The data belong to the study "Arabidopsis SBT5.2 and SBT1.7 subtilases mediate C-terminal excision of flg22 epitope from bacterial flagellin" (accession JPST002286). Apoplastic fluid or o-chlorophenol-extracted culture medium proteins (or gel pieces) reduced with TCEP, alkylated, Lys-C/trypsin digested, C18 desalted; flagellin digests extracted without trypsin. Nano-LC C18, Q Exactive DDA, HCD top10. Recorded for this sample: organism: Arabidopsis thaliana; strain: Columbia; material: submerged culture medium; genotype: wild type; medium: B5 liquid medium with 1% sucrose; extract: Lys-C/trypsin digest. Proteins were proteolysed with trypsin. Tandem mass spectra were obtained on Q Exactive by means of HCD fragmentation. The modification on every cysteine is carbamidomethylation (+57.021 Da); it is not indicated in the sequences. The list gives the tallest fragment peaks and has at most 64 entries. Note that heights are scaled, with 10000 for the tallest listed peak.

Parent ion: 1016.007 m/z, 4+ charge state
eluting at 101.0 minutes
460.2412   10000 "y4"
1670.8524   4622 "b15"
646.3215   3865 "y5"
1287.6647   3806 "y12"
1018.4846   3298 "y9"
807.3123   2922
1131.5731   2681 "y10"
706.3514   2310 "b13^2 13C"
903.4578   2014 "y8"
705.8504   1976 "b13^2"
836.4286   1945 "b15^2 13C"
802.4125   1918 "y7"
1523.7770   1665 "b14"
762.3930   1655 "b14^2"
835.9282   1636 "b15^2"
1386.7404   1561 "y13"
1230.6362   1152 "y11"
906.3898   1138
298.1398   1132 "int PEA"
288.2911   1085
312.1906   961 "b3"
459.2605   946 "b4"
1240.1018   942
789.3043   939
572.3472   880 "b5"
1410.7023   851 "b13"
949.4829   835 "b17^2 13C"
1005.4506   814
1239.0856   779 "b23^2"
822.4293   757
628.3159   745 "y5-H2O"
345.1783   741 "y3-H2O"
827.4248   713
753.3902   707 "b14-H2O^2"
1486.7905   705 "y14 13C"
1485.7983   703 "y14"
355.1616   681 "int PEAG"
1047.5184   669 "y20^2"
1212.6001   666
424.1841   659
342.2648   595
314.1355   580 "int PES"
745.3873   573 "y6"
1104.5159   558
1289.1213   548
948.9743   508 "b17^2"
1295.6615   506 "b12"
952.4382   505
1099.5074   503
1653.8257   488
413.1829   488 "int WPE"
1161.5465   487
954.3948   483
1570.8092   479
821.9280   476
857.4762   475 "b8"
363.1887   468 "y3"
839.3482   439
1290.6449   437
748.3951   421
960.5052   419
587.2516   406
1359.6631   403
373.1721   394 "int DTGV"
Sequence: TPLFLGLDEHTADLFPEAGSYSDVVVGVLDTGVWPESK (prob. 99%)
Molecular formula: C186H278N42O60 | Theoretical neutral mass: 4059.9993 Da | Share of listed intensity explained: 77% | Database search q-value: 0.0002 | Measured neutral mass: 4059.999 Da | Order not shown by the fragments: T1-L3, G6-D8, E9-A12, P16-E17, G19-D23, E36-K38